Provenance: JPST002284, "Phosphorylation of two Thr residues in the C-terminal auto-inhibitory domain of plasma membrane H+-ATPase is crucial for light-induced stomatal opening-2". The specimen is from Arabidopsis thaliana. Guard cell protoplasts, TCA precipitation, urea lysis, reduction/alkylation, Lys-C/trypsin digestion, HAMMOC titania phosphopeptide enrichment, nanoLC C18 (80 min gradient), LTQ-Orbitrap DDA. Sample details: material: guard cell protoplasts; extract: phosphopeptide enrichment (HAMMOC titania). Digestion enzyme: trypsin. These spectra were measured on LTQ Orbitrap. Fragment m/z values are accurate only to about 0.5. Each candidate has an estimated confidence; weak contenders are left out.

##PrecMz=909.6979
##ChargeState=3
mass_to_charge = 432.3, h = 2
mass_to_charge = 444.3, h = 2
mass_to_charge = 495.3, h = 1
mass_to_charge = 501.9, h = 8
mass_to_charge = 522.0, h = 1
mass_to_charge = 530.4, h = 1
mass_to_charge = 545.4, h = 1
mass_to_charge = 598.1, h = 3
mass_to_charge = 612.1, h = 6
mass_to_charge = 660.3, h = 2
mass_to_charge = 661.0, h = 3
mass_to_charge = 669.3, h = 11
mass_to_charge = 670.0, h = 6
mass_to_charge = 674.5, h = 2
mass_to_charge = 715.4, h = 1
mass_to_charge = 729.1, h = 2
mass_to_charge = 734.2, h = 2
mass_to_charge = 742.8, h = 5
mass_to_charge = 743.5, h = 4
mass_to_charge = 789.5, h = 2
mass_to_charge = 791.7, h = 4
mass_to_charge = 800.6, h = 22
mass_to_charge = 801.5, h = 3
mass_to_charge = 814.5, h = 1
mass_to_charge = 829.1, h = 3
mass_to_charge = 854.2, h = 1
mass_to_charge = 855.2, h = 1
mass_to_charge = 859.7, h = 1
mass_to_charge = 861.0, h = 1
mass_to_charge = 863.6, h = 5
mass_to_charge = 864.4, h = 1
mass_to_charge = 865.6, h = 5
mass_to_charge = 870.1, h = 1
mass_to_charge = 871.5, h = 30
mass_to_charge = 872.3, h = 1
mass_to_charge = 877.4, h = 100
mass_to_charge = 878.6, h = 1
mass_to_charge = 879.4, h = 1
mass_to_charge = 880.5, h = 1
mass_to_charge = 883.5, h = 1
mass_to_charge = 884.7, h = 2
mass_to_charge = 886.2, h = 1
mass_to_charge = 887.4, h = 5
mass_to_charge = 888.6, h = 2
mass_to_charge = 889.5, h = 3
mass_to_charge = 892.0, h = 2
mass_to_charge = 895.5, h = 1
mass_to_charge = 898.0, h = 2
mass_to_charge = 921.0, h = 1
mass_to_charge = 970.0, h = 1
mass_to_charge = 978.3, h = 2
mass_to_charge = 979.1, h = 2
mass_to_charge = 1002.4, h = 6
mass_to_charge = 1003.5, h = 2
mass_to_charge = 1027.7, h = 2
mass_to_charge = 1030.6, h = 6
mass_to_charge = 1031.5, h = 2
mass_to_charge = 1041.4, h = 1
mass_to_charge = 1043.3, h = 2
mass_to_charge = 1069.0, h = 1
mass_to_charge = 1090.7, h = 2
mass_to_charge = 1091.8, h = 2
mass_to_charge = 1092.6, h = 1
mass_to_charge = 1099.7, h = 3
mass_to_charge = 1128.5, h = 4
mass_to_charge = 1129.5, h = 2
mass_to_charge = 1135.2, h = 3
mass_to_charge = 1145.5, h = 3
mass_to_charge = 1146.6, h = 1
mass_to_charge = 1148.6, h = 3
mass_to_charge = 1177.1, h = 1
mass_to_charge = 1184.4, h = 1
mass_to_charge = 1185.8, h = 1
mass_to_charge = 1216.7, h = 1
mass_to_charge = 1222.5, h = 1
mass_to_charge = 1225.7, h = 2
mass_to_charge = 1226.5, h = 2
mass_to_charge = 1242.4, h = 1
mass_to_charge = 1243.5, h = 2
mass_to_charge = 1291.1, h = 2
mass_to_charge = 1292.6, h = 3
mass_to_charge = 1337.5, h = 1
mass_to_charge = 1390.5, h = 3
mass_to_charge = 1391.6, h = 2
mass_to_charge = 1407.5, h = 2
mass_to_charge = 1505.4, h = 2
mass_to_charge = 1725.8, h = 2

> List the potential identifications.
HRSNGYGDDGYDFDGS[Phospho]DDEIATLK 99%

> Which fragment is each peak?
501.9 is b9^2, 660.3 is b12-H2O^2, 669.3 is b12^2, 742.8 is b13^2, 789.5 is y7, 800.6 is b14^2, 829.1 is b15^2, 871.5 is y16-H3PO4^2, 877.4 is parent-H3PO4^3, 1002.4 is b9, 1003.5 is b9+i, 1030.6 is y10-H3PO4, 1031.5 is y10-H3PO4+i, 1043.3 is b19-H3PO4^2, 1099.7 is b20-H3PO4^2, 1128.5 is y10, 1129.5 is y10+i, 1135.2 is b21-H3PO4^2, 1145.5 is y11-H3PO4, 1146.6 is y11-H3PO4+i, 1148.6 is b20^2, 1243.5 is y11, 1292.6 is y12-H3PO4, 1390.5 is y12, 1391.6 is y12+i

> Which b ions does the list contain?
b9, b12, b13, b14, b15 and b20.

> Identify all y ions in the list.
y7, y10, y11 and y12.

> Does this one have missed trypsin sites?
Cleavage did not occur after R2; the total is 1.

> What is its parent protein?
At1g70770 (F15H11.2, Q9S791), residues 97 to 120 (not unique: other genes encoding it, 2).